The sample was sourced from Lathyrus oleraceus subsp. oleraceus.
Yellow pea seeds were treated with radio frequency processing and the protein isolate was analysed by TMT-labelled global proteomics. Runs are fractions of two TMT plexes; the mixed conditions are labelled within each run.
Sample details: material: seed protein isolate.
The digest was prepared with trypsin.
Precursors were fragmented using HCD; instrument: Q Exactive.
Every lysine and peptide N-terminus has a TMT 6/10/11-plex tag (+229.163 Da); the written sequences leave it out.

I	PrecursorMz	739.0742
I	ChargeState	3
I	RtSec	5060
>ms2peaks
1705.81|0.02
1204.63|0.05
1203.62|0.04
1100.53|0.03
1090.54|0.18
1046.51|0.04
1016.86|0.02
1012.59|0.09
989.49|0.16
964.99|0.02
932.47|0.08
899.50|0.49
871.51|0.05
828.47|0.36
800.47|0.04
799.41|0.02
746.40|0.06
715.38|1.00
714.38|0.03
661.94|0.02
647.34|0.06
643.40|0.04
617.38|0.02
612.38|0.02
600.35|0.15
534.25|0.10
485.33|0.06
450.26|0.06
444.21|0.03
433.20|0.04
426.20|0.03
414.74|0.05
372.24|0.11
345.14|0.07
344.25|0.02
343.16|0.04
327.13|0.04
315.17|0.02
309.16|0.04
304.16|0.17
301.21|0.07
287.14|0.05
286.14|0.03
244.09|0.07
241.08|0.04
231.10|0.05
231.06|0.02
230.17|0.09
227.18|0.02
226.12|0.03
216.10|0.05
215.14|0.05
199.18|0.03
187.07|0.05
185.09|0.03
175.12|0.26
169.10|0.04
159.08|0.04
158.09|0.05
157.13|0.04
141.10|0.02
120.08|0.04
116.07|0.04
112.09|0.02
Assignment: AALDDLAILTGGEVITEER, probability 0.99
PTMs: only the fixed ones
Elemental formula: C93[13C]4H164N23[15N]O34
Calculated monoisotopic mass: 2214.1946 Da
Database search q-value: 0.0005
Neutral mass: 2214.201 Da
Residues the ladder does not order: G12-E13
Peak annotations:
175.12  y1
304.16  y2
433.20  y3
534.25  y4
647.34  y5
746.40  y6
932.47  y8
989.49  y9
1090.54  y10
1203.62  y11
301.21  b1
372.24  b2
485.33  b3
600.35  b4
715.38  b5
828.47  b6
899.50  b7
1012.59  b8
158.09  y1-NH3
287.14  y2-NH3
315.17  y5-H2O++
344.25  a2
800.47  a6
871.51  a7
159.08  internal TG
187.07  internal GE
199.18  internal IL-CO
215.14  internal LT
216.10  internal TGG
227.18  internal IL
231.06  internal DD
231.10  internal TE
244.09  internal GGE
286.14  internal GEV
343.16  internal GGEV
345.14  internal TGGE
112.09  imm(R-NH3)
230.17  tag ion
1204.63  y11 iso1